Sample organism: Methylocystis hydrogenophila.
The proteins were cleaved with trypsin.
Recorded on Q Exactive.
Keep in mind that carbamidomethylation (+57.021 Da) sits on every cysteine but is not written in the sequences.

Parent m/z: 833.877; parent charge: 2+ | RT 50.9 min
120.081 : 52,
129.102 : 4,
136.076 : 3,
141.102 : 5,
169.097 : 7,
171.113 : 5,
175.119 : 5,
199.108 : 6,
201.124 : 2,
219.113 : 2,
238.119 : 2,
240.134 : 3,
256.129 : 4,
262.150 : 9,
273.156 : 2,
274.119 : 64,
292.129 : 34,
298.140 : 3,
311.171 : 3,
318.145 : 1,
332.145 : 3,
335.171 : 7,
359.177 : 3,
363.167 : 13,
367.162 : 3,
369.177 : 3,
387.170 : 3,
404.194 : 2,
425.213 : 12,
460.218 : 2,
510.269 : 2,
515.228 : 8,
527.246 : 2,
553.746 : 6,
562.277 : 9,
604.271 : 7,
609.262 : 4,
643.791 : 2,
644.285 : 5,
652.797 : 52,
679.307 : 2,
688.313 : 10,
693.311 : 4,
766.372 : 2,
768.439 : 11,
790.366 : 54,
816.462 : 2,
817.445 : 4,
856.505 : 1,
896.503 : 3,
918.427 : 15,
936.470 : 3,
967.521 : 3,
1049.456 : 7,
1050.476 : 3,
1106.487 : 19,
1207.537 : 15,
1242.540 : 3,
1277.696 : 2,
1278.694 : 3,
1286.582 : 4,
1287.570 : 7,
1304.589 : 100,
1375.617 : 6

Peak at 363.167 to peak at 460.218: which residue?
The gap comes to 97.051. The residue that fits is proline (P), residue mass 97.053.

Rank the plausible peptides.
GSFAPTGMQPMHYSR
Reliability: near certain, 99%
Other candidates: none in contention

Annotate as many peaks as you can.
120.081 [Imm-F], 136.076 [Imm-Y], 141.102 [int AP-CO], 169.097 [int AP], 171.113 [int PT-CO], 175.119 [y1], 199.108 [int PT], 219.113 [int FA], 238.119 [int PTG-H2O], 256.129 [int PTG], 262.150 [y2], 274.119 [b3-H2O], 292.129 [b3], 335.171 [a4], 363.167 [b4], 387.170 [int PTGM], 425.213 [y3], 460.218 [b5], 515.228 [int PTGMQ], 553.746 [y9 2+], 562.277 [y4], 604.271 [y10 2+], 643.791 [y11-H2O 2+], 644.285 [y11-NH3 2+], 652.797 [y11 2+], 679.307 [y12-H2O 2+], 688.313 [y12 2+], 693.311 [y5], 790.366 [y6], 918.427 [y7], 1049.456 [y8], 1106.487 [y9], 1207.537 [y10], 1242.540 [b12], 1286.582 [y11-H2O], 1287.570 [y11-NH3], 1304.589 [y11], 1375.617 [y12]

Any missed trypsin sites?
There are none.

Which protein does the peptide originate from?
L,D-transpeptidase (F7D13_09085, A0ABX6EHB9, Methylocystis rosea), residues 60 to 74; number of other genes with the same peptide: 1.

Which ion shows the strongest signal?
The ion y11 accounts for m/z 1304.589: the last 11 residues (PTGMQPMHYSR), charge 1+.